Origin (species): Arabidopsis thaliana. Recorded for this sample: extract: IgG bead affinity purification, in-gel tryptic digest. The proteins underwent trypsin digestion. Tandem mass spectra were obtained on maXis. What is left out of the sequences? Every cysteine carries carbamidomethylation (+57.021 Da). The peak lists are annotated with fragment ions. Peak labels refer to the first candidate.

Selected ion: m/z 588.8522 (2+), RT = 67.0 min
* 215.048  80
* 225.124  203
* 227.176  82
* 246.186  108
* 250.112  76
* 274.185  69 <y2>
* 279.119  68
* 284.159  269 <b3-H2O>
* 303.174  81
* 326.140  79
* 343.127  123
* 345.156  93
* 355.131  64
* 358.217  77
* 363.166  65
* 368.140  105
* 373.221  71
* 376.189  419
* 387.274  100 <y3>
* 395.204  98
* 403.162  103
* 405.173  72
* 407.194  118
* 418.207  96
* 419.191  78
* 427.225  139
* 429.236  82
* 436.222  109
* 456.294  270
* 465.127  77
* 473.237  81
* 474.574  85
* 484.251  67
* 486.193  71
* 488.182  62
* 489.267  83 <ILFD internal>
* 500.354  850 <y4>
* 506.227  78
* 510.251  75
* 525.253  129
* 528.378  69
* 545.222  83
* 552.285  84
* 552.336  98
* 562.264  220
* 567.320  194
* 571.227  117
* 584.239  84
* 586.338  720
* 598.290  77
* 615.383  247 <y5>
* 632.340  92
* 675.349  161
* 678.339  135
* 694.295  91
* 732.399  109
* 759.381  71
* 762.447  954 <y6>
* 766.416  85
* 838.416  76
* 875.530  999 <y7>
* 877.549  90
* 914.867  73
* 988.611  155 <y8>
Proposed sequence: STILFDLLVR, 99%
Modified residues: none | Elemental formula: C55H93N13O15 | Calculated mass: 1175.6914 Da | Error: -1.3 ppm | Bonds covered: 7 of 9 | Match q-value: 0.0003